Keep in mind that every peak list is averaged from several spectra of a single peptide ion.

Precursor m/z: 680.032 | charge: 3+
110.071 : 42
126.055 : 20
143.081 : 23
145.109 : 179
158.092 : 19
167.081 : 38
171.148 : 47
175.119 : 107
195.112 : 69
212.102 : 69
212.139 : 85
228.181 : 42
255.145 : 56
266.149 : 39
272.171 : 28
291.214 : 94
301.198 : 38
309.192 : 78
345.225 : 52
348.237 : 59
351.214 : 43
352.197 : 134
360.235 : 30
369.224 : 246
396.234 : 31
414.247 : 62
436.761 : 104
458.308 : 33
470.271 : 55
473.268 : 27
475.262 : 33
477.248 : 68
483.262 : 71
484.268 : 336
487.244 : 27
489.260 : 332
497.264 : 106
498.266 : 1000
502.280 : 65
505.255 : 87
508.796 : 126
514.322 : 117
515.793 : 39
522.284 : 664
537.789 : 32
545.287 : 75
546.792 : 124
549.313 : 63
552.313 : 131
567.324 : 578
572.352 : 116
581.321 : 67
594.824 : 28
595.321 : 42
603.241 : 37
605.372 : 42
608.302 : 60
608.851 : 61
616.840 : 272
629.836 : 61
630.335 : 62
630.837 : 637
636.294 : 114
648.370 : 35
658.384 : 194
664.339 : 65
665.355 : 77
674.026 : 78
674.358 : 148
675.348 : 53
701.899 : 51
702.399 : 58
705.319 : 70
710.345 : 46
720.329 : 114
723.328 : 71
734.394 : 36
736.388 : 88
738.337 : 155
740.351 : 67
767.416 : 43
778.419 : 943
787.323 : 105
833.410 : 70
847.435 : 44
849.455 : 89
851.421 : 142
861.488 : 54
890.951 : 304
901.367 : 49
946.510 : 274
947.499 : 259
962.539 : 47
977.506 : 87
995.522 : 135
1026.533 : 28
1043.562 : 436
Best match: [iTRAQ4plex]-ISC[Carbamidomethyl]MSK[iTRAQ4plex]PPAPNPTPPR
Estimated probability: 99%
Runners-up: none
Modified residues: an iTRAQ 4-plex tag on the N-terminus, carbamidomethylation on C3 and an iTRAQ 4-plex tag on K6
Molecular formula: C83[13C]6H148N24[15N]2O24S2
Theoretical neutral mass: 2037.0743 Da
Order not fixed by the main ion series: P10-N11
Labelled peaks:
- 145.109: intact tag
- 158.092: y1-NH3
- 175.119: y1
- 195.112: internal-PP
- 212.102: internal-PN
- 255.145: y2-NH3
- 266.149: internal-PPA
- 272.171: y2
- 345.225: b2
- 351.214: y3-H2O
- 352.197: y3-NH3
- 360.235: internal-SK[iTRAQ4plex]
- 369.224: y3
- 470.271: y4
- 477.248: internal-PPAPN
- 487.244: b3-H2O
- 489.260: b6-H2O^2
- 498.266: b6^2
- 505.255: b3
- 522.284: y10^2
- 537.789: b7-H2O^2
- 546.792: b7^2
- 549.313: y5-H2O
- 567.324: y5
- 595.321: b8^2
- 608.302: a4
- 630.837: b9^2
- 636.294: b4
- 658.384: y11^2
- 664.339: y6-NH3
- 674.026: parent-H2O^3
- 674.358: parent-NH3^3
- 701.899: y12^2
- 702.399: y12^2 isotope
- 705.319: b5-H2O
- 723.328: b5
- 736.388: b11^2
- 767.416: y13^2
- 778.419: y7
- 847.435: y14^2
- 849.455: y8
- 890.951: y15^2
- 946.510: y9
- 947.499: y9 isotope
- 977.506: b6-H2O
- 995.522: b6
- 1026.533: y10-NH3
- 1043.562: y10

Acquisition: The sample was obtained from Plasmodium falciparum. Spectra were acquired by HCD fragmentation.